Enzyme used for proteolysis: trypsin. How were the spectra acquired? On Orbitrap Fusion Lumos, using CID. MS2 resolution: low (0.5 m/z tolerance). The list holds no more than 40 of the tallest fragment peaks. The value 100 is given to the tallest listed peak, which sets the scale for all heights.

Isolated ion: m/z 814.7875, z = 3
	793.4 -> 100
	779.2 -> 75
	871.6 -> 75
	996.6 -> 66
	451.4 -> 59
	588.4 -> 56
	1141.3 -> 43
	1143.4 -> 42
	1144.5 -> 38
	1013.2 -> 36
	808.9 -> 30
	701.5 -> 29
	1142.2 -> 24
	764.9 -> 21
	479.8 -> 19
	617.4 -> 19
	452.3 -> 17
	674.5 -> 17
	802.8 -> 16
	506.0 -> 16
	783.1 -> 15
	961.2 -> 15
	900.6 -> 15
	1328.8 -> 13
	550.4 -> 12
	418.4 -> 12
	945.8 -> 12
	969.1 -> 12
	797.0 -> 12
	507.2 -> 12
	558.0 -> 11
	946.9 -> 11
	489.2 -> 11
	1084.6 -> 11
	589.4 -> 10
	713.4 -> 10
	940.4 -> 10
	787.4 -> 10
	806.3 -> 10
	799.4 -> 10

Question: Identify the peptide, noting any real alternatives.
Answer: (tmtpro)-LAQGPELAEDDANLLHK(tmtpro)
Confidence: firm
Not ruled out: none

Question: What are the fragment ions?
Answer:
y1	451.4
y2	588.4
y3	701.5
y16(2+)	1013.2
b1	418.4
b2	489.2
b3	617.4
b4	674.5
b6	900.6
b8	1084.6
b10	1328.8
b14(2+)	871.6
b16(2+)	996.6
b11-H2O(2+)	713.4
y7(2+) or y12(3+)	558.0
precursor-H2O(3+)	808.9
y1 13C	452.3

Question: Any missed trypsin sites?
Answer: No site was missed.

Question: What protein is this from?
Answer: Actin-binding protein WASF1 (WASF1, Q92558), residues 207 to 223.

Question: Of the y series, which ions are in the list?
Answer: y1, y2, y3 and y16.

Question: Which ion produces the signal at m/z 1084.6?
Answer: The signal at m/z 1084.6 corresponds to b8, namely the first 8 residues (LAQGPELA), charge 1+.